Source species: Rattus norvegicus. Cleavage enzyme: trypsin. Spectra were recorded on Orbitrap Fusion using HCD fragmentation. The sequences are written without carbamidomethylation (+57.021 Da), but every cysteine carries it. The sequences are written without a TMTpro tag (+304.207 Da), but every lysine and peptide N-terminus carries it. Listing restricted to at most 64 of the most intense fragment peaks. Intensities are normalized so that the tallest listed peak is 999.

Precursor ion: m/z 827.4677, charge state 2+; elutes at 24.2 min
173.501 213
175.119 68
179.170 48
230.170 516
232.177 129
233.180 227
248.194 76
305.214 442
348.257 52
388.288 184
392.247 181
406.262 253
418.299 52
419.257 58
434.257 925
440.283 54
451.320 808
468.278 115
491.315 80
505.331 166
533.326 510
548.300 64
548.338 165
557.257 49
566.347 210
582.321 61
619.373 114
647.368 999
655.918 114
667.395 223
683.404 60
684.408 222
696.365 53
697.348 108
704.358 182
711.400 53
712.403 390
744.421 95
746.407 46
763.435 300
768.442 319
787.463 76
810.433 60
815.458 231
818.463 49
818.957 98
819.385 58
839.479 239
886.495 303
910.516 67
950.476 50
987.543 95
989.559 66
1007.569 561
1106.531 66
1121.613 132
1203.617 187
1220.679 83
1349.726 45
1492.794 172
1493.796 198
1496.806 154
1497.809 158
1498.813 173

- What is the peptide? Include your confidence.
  {"EVNPAATTDK": "very strong, 99%"}

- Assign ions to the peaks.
  b3: 647.368
b1: 434.257
y1: 451.320
y7: 1007.569
b2: 533.326
whole tag: 305.214
y4: 768.442
b6: 886.495
a1: 406.262
y5: 839.479
b5: 815.458
y3: 667.395
y2: 566.347
b9: 1203.617
a2: 505.331
y2-H2O: 548.338
y8: 1121.613
a3: 619.373
parent-NH3²⁺: 818.957
b7: 987.543
b4: 744.421
y9: 1220.679
a5: 787.463
y6: 910.516
y7-H2O: 989.559
parent-H2O²⁺: 818.463
internal PAATTD: 557.257

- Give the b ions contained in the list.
  b1, b2, b3, b4, b5, b6, b7 and b9.

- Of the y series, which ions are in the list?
  y1, y2, y3, y4, y5, y6, y7, y8 and y9.

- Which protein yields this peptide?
  Ras association domain-containing protein 5 (Rassf5, O35141), residues 262 to 271.

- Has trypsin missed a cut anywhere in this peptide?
  Zero.